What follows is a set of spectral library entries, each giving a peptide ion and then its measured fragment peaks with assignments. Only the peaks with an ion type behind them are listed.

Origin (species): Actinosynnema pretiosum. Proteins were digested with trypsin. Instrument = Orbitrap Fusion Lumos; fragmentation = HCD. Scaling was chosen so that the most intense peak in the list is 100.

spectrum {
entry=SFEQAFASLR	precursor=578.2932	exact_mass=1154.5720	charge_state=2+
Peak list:
102.054 / 5.1 (imm E);
120.080 / 28.6 (imm F);
158.092 / 5.4 (y1-NH3);
175.118 / 24.2 (y1);
207.112 / 100.0 (a2);
235.107 / 22.0 (b2);
240.097 / 19.8 (int. EQ-H2O);
258.108 / 5.5 (int. EQ);
271.175 / 6.8 (y2-NH3);
288.201 / 5.5 (y2);
358.206 / 7.2 (y3-NH3);
375.234 / 15.4 (y3);
446.272 / 25.2 (y4);
593.339 / 35.9 (y5);
664.376 / 47.9 (y6);
775.407 / 15.2 (y7-NH3);
792.433 / 32.0 (y7);
903.460 / 8.4 (y8-H2O);
921.476 / 36.4 (y8)
}
Posterior probability: 99%

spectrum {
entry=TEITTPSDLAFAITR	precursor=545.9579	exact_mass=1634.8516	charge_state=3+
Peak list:
120.081 / 44.5 (imm F);
175.119 / 28.0 (y1);
185.092 / 21.7 (int. PS);
191.117 / 12.1 (int. AF-CO);
197.128 / 10.1 (int. IT-H2O);
203.102 / 36.2 (a2);
215.138 / 11.1 (int. IT);
219.112 / 15.6 (int. AF);
231.097 / 56.7 (b2);
259.140 / 22.9 (y2-NH3);
276.166 / 13.2 (y2);
282.109 / 17.0 (int. PSD-H2O);
290.148 / 10.7 (int. AFA);
300.118 / 43.0 (int. PSD);
344.183 / 13.6 (b3);
389.250 / 29.5 (y3);
401.165 / 9.4 (int. TPSD);
427.219 / 12.0 (b4-H2O);
460.287 / 61.8 (y4);
528.265 / 22.6 (b5-H2O);
607.356 / 100.0 (y5);
678.392 / 69.2 (y6);
791.483 / 23.4 (y7);
906.505 / 17.6 (y8);
993.531 / 25.3 (y9);
1090.589 / 12.7 (y10)
}
Posterior probability: 99%